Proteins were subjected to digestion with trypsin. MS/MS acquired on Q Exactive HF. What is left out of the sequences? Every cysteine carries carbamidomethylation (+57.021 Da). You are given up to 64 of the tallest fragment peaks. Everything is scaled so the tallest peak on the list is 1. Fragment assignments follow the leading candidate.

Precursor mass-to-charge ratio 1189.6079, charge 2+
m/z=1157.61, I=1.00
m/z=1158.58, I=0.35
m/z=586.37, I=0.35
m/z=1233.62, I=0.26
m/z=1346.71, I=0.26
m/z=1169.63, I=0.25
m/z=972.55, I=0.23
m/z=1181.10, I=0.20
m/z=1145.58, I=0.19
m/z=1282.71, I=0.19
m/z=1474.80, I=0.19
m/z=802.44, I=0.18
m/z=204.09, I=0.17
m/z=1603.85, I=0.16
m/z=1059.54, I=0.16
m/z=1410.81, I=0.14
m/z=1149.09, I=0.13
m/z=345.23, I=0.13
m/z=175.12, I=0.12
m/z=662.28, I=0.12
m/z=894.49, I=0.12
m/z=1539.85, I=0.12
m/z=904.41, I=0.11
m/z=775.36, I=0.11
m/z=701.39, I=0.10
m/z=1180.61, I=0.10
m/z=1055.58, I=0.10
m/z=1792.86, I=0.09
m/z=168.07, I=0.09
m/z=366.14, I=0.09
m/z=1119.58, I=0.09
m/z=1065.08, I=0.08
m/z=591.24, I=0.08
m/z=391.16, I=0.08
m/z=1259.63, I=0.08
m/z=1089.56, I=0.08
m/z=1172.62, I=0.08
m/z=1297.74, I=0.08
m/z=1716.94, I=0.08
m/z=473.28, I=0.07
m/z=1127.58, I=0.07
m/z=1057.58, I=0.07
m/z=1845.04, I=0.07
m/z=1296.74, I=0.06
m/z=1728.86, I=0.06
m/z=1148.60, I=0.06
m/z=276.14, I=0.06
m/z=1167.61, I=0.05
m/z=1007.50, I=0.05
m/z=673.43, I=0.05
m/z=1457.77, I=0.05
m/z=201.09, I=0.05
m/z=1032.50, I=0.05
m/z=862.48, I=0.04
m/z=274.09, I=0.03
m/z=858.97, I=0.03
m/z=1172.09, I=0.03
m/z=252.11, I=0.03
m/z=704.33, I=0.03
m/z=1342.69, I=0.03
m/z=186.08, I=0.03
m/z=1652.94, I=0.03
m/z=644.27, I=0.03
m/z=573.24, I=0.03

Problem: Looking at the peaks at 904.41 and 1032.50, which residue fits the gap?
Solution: A residue mass of 128.09, that of lysine (K), matches the observed gap of 128.09.

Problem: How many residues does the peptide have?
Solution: 21 residues.

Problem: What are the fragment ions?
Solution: 175.12 -> y1 +R, 345.23 -> y3 +GL, 473.28 -> y4 +Q, 586.37 -> y5 +L, 701.39 -> y6 +D, 802.44 -> y7 +T, 972.55 -> y9 +GI, 1119.58 -> y10 +M[+15.9949], 1233.62 -> y11 +N, 1346.71 -> y12 +L, 1474.80 -> y13 +K, 1603.85 -> y14 +E, 1716.94 -> y15 +L, 858.97 -> y15²⁺, 894.49 -> y16²⁺ +A, 1089.56 -> y19²⁺ +FQD, 201.09 -> b2 +AE, 591.24 -> b5 +FQD, 662.28 -> b6 +A, 775.36 -> b7 +L, 904.41 -> b8 +E, 1032.50 -> b9 +K, 1145.58 -> b10 +L, 1259.63 -> b11 +N, 1055.58 -> y10-CH4SO, 1169.63 -> y11-CH4SO, 1282.71 -> y12-CH4SO, 1410.81 -> y13-CH4SO, 1457.77 -> y13-NH3, 1539.85 -> y14-CH4SO, 1652.94 -> y15-CH4SO, 644.27 -> b6-H2O, 1127.58 -> b10-H2O, 1157.61 -> parent-CH4SO²⁺, 1180.61 -> parent-H2O²⁺, 1181.10 -> parent-NH3²⁺, 276.14 -> internal-FQ, 391.16 -> internal-FQD

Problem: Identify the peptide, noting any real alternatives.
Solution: AEFQDALEKLNM[+15.9949]GITDLQGLR
Estimated confidence: 99%
Other contenders: none found

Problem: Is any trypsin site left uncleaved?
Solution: 1, namely after K9.

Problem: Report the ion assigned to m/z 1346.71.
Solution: Identity of m/z 1346.71: y12 - the last 12 residues (LNMGITDLQGLR), charge 1+.

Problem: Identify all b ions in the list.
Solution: b2, b5, b6, b7, b8, b9, b10 and b11.

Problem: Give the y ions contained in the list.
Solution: y1, y3, y4, y5, y6, y7, y9, y10, y11, y12, y13, y14, y15, y16 and y19.